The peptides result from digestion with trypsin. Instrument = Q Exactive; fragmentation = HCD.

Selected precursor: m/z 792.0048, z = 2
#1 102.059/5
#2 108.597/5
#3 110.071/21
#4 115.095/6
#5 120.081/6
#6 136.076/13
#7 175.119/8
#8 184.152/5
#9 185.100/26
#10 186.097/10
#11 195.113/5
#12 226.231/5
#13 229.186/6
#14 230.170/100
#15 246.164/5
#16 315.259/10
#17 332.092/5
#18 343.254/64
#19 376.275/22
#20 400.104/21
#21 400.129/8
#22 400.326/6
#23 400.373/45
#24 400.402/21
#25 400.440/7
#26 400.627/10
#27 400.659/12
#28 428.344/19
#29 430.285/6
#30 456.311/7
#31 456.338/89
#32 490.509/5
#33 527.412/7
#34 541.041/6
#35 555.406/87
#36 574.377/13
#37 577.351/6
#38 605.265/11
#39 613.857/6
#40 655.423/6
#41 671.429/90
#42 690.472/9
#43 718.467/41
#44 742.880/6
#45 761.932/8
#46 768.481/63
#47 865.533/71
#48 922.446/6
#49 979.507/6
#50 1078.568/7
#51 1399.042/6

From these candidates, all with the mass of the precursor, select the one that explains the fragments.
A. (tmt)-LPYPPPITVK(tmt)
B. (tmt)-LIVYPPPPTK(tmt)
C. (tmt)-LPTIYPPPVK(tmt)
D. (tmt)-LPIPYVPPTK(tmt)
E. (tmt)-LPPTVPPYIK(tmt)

B. Matched b and y ions: 2 for A, 9 for B, 2 for C, 4 for D and 2 for E.

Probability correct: 0.99
Labelled peaks: immonium Y = 136.076; int(PP) = 195.113; whole tag = 230.170; a1 = 315.259; b1 = 343.254; y1 = 376.275; a2 = 428.344; b2 = 456.338; a3 = 527.412; b3 = 555.406; y3 = 574.377; y4 = 671.429; a4 = 690.472; b4 = 718.467; y5 = 768.481; y6 = 865.533